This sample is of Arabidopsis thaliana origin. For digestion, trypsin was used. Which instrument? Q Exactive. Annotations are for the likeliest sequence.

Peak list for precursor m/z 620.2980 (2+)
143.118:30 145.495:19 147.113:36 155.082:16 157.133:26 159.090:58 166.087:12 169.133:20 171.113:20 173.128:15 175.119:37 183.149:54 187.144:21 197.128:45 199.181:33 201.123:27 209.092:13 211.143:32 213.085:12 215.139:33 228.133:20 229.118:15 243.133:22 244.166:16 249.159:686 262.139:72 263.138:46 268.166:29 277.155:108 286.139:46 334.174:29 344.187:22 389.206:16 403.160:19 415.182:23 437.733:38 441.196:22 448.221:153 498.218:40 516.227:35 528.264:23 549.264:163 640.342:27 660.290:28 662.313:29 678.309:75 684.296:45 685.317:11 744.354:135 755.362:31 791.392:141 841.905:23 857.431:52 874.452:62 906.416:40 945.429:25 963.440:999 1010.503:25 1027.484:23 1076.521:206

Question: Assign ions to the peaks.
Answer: 147.113 y1, 262.139 y2, 448.221 y3, 549.264 y4, 678.309 y5, 791.392 y6, 906.416 y7, 963.440 y8, 1076.521 y9, 277.155 b2, 334.174 b3, 660.290 y5-H2O, 945.429 y8-H2O, 249.159 a2, 143.118 internal LG-CO, 171.113 internal LG, 201.123 internal DL-CO, 215.139 internal LE-CO, 229.118 internal DL, 243.133 internal LE, 286.139 internal LGD, 403.160 internal TWD, 415.182 internal GDLE, 159.090 immonium W

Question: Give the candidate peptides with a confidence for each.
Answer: YLGDLETWDK
Confidence: 99%

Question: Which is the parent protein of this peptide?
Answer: Threonine--tRNA ligase, mitochondrial 1 (THRRS, O04630), residues 499 to 508; the same sequence is also encoded elsewhere (other genes: 3).